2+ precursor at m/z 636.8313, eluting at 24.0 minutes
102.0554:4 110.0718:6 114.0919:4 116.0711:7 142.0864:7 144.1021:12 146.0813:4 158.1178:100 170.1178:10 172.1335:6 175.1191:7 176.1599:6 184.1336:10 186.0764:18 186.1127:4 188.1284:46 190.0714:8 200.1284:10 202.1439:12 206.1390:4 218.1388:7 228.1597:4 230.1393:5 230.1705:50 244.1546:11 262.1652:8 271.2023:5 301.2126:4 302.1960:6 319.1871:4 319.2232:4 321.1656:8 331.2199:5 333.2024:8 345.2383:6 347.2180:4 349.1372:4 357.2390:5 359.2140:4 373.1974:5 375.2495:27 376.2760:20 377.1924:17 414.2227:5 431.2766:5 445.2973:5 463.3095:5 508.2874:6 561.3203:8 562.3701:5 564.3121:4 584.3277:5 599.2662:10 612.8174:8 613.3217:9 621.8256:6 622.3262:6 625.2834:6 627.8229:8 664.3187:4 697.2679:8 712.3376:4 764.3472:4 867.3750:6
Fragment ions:
| m/z | ion |
|---|---|
| 376.2760 | y1 +K[+229.1629] |
| 463.3095 | y2 +S |
| 359.2140 | b1 +[+229.1629]-E |
| 697.2679 | b4 +GQD[+37.9469] |
| 445.2973 | y2-H2O |
| 712.3376 | y4-NH3 |
| 331.2199 | a1 |
| 627.8229 | precursor-H2O(2+) |
| 102.0554 | imm E |
| 230.1705 | whole tag |
ID: [+229.1629]-EGQDISK[+229.1629] with a calcium ion in place of two protons (+37.947 Da) (unlocalised)
Reliability: 0.40
Measured neutral mass: 1271.648 Da

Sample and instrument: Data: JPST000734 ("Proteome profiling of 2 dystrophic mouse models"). The origin of the sample is Mus musculus. Experimental condition: strain: C57BL/6 background; material: tibialis anterior muscle; health: mixed: healthy and Duchenne muscular dystrophy models; time: 16 weeks of age; multiplexed genotypes: wild type, mdx, mdx52 (3 mice each); fraction: IEF fraction 33. Enzyme used for proteolysis: trypsin. Spectra were acquired by HCD fragmentation; the instrument was Q Exactive.